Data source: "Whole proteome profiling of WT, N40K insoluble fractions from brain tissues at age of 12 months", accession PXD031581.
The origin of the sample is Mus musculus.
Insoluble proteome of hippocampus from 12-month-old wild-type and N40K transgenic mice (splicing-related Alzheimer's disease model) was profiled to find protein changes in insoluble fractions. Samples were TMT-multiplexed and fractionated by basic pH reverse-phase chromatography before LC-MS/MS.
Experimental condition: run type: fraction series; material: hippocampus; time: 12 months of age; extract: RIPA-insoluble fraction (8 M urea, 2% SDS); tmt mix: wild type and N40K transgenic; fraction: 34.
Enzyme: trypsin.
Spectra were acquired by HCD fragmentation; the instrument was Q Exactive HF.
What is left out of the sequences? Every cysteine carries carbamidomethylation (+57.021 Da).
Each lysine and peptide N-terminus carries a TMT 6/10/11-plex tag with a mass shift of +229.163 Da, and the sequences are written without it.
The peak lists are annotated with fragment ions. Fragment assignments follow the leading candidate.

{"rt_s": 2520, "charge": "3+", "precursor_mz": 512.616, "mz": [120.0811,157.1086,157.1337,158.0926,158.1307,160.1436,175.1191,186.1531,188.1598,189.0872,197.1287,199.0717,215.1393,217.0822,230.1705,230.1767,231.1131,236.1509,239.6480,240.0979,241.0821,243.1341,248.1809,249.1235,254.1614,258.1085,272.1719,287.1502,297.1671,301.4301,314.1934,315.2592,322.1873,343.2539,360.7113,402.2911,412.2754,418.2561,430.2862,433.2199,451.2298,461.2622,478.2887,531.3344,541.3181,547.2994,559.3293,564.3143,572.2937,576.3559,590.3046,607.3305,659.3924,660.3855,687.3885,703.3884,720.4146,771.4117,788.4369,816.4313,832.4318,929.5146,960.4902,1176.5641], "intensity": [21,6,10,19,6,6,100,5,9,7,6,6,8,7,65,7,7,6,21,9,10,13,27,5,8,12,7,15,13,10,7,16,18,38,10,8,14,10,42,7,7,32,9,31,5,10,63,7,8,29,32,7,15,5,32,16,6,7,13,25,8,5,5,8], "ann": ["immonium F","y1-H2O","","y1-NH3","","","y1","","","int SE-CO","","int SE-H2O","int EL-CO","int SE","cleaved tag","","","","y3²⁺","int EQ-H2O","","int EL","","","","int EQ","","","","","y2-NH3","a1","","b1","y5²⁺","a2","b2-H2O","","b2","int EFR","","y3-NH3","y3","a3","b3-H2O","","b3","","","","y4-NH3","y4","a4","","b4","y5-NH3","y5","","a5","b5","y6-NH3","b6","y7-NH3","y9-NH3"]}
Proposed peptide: LSEQELEFRR (0.99)
Modified residues: only the fixed ones; Molecular formula: C64[13C]4H111N18[15N]O21; Explained intensity: 74%; Bond coverage: 8 of 9; Taxon: Mus musculus; Neutral mass: 1534.826 Da; Order not shown by the fragments: F8-R9